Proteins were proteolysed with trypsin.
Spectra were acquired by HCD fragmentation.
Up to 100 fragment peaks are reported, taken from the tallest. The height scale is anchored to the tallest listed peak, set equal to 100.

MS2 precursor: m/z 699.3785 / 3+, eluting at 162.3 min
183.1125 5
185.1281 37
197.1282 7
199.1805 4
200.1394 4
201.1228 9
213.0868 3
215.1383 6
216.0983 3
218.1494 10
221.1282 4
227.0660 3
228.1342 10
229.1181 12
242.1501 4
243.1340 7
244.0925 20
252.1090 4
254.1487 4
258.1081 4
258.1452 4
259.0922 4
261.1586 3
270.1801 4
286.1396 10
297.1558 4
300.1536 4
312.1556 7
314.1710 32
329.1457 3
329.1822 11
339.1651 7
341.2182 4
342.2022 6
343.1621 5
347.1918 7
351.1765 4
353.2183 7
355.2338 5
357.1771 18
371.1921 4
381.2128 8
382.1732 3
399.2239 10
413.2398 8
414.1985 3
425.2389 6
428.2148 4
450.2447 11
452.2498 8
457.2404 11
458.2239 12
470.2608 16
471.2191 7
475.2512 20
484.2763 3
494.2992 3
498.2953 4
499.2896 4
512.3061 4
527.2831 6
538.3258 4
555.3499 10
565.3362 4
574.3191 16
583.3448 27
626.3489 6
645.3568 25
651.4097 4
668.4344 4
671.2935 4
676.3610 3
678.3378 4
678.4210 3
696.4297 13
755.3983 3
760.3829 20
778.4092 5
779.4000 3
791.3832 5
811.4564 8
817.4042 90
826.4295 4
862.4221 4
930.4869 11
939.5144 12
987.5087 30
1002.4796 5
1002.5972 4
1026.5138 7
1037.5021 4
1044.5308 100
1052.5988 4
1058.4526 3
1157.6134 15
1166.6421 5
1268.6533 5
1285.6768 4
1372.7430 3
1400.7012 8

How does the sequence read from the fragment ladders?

Precursor m/z = 699.3785, charge = 3+, neutral mass = 2095.114 Da.

y series read C-terminus first; origin at water plus a proton (19.018):
y2 218.1494: +199.1316 = possibly A + K
y3 347.1918: +129.0424 = E
y4 475.2512: +128.0594 = Q
y5 574.3191: +99.0679 = V
y6 645.3568: +71.0377 = A
y7 760.3829: +115.0261 = D
y8 817.4042: +57.0213 = G
y9 930.4869: +113.0827 = L/I
y10 987.5087: +57.0218 = G
y11 1044.5308: +57.0221 = G
y12 1157.6134: +113.0826 = L/I
y13 1285.6768: +128.0634 = Q
y14 1400.7012: +115.0244 = D
From the end of the y ladder to the whole peptide (MH+): 695.42 = an unassigned stretch

The b-ion series, read from the N-terminus, with a start of 1.007 (one proton):
b2 185.1281: +184.1208 = possibly A + L/I
b3 314.1710: +129.0429 = E
b4 413.2398: +99.0688 = V
b5 470.2608: +57.0210 = G
b6 583.3448: +113.0840 = L/I
b7 696.4297: +113.0849 = L/I
b8 811.4564: +115.0267 = D
b9 939.5144: +128.0580 = Q
b10 1052.5988: +113.0844 = L/I
b ion 1166.6421: +114.0433 = a gap consistent with N, or G + G

Reading, N- to C-terminus: <gap 184.1208>EVGLLDQLGGLGDAVQE<gap 199.1316> (unresolved stretches are given as masses). I and L are not distinguished.

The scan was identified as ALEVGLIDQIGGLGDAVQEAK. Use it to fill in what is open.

- AL: calculated 184.121, observed 184.1208
- AK: calculated 199.132, observed 199.1316
Whole peptide: calculated 2095.116 Da, measured 2095.114.

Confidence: 99%
Fragment ions: 185.1281 is b2, 200.1394 is y2-H2O, 201.1228 is y2-NH3, 215.1383 is int. LE-CO, 216.0983 is int. DQ-CO, 218.1494 is y2, 228.1342 is int. VQ, 229.1181 is int. EV, 242.1501 is int. QI, 243.1340 is int. LE, 244.0925 is int. DQ, 258.1081 is int. QE, 270.1801 is int. VGL, 286.1396 is int. EVG, 314.1710 is b3, 329.1457 is int. QEA, 329.1822 is y3-H2O, 341.2182 is int. IGGL, 342.2022 is int. LEV, 343.1621 is int. GLGD, 347.1918 is y3, 357.1771 is int. IDQ, 399.2239 is int. LEVG, 413.2398 is b4, 414.1985 is int. DQIG, 428.2148 is int. AVQE, 452.2498 is b5-H2O, 457.2404 is y4-H2O, 458.2239 is y4-NH3, 470.2608 is b5, 475.2512 is y4, 555.3499 is a6, 565.3362 is b6-H2O, 574.3191 is y5, 583.3448 is b6, 645.3568 is y6, 668.4344 is a7, 678.4210 is b7-H2O, 696.4297 is b7, 760.3829 is y7, 811.4564 is b8, 817.4042 is y8, 930.4869 is y9, 939.5144 is b9, 987.5087 is y10, 1026.5138 is y11-H2O, 1044.5308 is y11, 1052.5988 is b10, 1157.6134 is y12, 1166.6421 is b12, 1268.6533 is y13-NH3, 1285.6768 is y13, 1400.7012 is y14